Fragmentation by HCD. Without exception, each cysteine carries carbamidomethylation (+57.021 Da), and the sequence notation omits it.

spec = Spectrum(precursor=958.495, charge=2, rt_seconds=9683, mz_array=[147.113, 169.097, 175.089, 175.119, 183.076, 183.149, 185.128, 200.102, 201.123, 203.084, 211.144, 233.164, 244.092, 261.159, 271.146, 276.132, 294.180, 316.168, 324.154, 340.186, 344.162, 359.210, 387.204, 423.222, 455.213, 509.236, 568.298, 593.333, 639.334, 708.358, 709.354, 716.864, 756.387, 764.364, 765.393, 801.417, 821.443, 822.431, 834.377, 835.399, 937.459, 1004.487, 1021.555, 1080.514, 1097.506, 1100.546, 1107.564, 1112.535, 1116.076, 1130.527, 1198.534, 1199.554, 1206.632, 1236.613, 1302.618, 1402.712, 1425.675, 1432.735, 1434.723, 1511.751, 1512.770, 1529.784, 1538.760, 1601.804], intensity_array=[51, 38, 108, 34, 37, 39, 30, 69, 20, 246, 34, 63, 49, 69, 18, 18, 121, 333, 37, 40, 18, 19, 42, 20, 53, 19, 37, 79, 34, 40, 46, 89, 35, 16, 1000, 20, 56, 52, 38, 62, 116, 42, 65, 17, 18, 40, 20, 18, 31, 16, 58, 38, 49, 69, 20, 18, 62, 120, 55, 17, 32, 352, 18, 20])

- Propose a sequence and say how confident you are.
  AMLAPPEGQTVLDGLEFK (near certain)

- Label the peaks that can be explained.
  y(1) 147.113; y(2) 294.180; y(3) 423.222; y(5) 593.333; y(6) 708.358; y(7) 821.443; y(9) 1021.555; y(11) 1206.632; y(13) 1432.735; y(13)(2+) 716.864; y(14) 1529.784; y(14)(2+) 765.393; b(2) 203.084; b(3) 316.168; b(4) 387.204; y(14)-NH3 1512.770; y(14)-H2O(2+) 756.387; a(2) 175.089; a(4) 359.210; int(AP) 169.097; int(LA) 185.128; int(TV) 201.123; int(PPE) 324.154; int(PPEGQ) 509.236